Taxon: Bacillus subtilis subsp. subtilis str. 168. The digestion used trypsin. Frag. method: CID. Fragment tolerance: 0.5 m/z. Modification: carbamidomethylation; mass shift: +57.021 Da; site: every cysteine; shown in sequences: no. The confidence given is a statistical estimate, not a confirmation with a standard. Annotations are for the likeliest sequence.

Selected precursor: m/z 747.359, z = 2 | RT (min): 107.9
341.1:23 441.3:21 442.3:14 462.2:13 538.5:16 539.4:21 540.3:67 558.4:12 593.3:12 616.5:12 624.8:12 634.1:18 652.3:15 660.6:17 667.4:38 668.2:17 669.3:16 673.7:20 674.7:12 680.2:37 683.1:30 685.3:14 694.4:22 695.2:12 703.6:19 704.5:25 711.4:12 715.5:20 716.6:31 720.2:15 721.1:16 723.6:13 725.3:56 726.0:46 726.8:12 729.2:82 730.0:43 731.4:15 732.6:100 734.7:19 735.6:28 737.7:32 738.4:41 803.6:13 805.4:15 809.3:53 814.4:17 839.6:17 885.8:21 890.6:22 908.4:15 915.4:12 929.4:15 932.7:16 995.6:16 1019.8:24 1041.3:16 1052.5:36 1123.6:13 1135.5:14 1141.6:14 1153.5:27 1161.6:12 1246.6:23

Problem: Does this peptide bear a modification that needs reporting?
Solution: Yes. To report: carbamylation on the N-terminus.

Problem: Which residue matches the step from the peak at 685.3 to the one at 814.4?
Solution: gap=129.1; residue=glutamate (E); residue mass=129.0

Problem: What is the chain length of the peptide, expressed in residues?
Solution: 14 amino acid residues.

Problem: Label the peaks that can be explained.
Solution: 341.1 -> b3+; 462.2 -> y4+; 558.4 -> a6+; 593.3 -> y5+; 634.1 -> y12++; 667.4 -> b7-H2O+; 668.2 -> b7-H2O+ iso1; 680.2 -> y6+; 685.3 -> b7+; 738.4 -> precursor-H2O++; 809.3 -> y7+; 814.4 -> b8+; 908.4 -> y8+; 995.6 -> y9+; 1052.5 -> y10+; 1135.5 -> y11-H2O+; 1153.5 -> y11+; 1161.6 -> b11+

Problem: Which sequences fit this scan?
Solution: [+43.0058]-IAITGSVESMEDAK [85%]

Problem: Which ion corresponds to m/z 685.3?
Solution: The ion at m/z 685.3 is b7+, corresponding to the first 7 residues (IAITGSV), charge 1+.

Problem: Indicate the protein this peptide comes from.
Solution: Iron-uptake system-binding protein (feuA, P40409), residues 57 to 70.

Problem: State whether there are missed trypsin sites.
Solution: No.

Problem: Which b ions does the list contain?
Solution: b3, b7, b8 and b11.